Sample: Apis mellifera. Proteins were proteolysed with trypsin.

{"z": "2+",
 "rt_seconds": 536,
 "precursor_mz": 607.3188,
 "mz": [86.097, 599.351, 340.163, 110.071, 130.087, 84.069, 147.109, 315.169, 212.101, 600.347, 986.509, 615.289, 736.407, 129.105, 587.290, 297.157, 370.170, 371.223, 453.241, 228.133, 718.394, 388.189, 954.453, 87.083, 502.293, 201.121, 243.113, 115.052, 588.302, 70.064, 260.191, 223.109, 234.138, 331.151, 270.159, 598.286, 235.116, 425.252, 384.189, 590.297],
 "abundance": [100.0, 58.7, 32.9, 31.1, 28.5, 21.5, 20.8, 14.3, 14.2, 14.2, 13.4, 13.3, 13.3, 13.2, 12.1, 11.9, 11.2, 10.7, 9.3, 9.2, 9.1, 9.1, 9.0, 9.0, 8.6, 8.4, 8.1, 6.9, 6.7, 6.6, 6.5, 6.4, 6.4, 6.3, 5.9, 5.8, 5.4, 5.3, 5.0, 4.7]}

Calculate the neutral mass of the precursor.
First m/z − 1.00728, then × 2: 1212.623 Da.

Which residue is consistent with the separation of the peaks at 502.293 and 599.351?
It works out to 97.058, which fits proline (P) (residue mass 97.053).

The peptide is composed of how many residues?
It contains 11 residues.

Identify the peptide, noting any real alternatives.
GGISYHPNQLK, almost certain, 99%

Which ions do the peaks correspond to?
  147.109 y(1)
  260.191 y(2)
  502.293 y(4)
  599.351 y(5)
  736.407 y(6)
  986.509 y(8)
  115.052 b(2)
  228.133 b(3)
  315.169 b(4)
  615.289 b(6)
  954.453 b(9)
  129.105 y(1)-H2O
  130.087 y(1)-NH3
  371.223 y(3)-NH3
  297.157 b(4)-H2O
  587.290 a(6)
  201.121 internal IS
  212.101 internal PN
  235.116 internal HP
  243.113 internal NQ
  340.163 internal PNQ
  453.241 internal PNQL
  70.064 P immonium
  86.097 L/I immonium
  110.071 H immonium
  588.302 a(6)+i
  600.347 y(5)+i

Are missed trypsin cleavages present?
None.

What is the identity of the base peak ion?
What appears at m/z 86.097 is L/I immonium, namely the immonium ion of leucine or isoleucine.